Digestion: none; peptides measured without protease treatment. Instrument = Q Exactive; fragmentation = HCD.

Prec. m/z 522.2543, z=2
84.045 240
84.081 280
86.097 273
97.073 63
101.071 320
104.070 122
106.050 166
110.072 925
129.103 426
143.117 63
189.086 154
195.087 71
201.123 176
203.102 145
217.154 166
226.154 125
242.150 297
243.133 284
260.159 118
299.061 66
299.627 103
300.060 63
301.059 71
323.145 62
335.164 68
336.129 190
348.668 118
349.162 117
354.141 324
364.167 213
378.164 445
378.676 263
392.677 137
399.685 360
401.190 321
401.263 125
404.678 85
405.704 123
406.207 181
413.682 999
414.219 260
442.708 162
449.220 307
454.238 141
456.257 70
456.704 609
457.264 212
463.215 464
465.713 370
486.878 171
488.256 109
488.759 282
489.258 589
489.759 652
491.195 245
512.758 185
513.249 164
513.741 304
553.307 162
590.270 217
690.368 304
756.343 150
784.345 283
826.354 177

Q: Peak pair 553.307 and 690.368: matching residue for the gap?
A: The peaks are 137.061 apart, matching histidine (H) with residue mass 137.059.

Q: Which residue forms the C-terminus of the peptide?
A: Leucine or isoleucine, written L/I.

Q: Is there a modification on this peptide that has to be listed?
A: No.

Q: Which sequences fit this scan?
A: SEHHVGHQL (confidence 0.99)

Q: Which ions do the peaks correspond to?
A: 110.07 imm H, 456.70 b8^2, 354.14 b3, 101.07 imm Q, 690.37 y6, 513.74 prec-17^2, 242.15 y2-18, 243.13 y2-17, 784.35 b7, 86.10 imm L/I, 414.22 y7^2, 491.20 b4, 84.05 imm E-18, 590.27 b5, 336.13 b3-18, 513.25 prec-18^2, 553.31 y5, 189.09 a2, 454.24 y4, 392.68 b7^2, 405.70 y7-17^2, 260.16 y2, 323.15 int GHQ

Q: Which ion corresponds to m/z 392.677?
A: m/z 392.677 is labelled b7^2, which refers to the first 7 residues (SEHHVGH), charge 2+.

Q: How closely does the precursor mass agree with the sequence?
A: Calculated m/z 522.2545 implies an error of -0.4 ppm.

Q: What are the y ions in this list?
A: y2, y4, y5, y6 and y7.